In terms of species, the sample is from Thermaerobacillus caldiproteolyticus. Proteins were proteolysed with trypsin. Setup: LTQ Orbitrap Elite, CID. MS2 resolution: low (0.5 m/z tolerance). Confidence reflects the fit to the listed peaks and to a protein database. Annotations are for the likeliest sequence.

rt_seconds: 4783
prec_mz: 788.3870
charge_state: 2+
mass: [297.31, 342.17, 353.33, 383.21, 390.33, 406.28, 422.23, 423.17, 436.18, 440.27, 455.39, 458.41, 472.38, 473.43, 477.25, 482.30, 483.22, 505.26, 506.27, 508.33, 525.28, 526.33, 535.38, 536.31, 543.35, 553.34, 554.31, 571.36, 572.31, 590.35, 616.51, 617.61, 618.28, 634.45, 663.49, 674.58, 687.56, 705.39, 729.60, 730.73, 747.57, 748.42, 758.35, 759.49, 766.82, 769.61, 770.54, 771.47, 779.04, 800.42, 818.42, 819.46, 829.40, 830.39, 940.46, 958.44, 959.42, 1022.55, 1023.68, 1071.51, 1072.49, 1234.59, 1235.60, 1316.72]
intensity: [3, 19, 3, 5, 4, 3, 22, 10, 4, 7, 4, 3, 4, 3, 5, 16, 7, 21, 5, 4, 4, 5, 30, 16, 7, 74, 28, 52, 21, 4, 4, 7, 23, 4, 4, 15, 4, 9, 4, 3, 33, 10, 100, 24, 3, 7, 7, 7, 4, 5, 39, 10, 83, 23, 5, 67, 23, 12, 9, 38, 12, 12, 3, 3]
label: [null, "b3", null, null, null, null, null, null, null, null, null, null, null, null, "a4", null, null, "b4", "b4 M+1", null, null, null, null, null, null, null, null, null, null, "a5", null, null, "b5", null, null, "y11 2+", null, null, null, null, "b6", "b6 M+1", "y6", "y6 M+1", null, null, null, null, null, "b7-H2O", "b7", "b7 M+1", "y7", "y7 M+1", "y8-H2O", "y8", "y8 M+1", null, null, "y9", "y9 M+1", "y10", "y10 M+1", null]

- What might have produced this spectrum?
  DILYIEAPNDQER
Confidence: confident, 99%
Other contenders: -

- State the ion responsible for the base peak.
  At m/z 758.35: y6, corresponding to the last 6 residues (PNDQER), charge 1+.

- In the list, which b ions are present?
  b3, b4, b5, b6 and b7.

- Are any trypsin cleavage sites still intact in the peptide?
  There are none.

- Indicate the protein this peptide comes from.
  Isoleucine--tRNA ligase (ileS, A0A7V9Z528), residues 725 to 737.